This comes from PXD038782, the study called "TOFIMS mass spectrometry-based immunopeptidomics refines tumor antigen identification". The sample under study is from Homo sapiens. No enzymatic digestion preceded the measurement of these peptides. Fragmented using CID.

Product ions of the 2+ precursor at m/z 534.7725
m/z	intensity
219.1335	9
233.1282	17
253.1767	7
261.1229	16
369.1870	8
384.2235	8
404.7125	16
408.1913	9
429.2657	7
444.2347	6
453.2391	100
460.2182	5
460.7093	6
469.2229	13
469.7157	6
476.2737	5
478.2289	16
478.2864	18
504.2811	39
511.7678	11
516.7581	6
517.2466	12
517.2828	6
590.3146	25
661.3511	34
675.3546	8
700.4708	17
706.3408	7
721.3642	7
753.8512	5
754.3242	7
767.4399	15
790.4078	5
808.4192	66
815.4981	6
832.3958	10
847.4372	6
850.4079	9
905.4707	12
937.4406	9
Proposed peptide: YPFANKESI
Match confidence: firm
PTMs: none | Molecular formula: C50H73N11O15 | Theoretical neutral mass: 1067.5288 Da | Intensity explained: 64% | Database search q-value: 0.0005 | Organism: Homo sapiens | Residues whose order the peaks leave open: none
Matched peaks: y_2 (219.1335), y_4 (476.2737), y_5 (590.3146), y_6 (661.3511), y_7 (808.4192), y_7(2+) (404.7125), y_8 (905.4707), y_8(2+) (453.2391), b_2 (261.1229), b_3 (408.1913), b_6 (721.3642), b_7 (850.4079), b_8 (937.4406), b_8(2+) (469.2229), y_7-H2O (790.4078), y_8-H2O(2+) (444.2347), b_7-H2O (832.3958), b_8-H2O(2+) (460.2182), b_8-NH3(2+) (460.7093), a_2 (233.1282)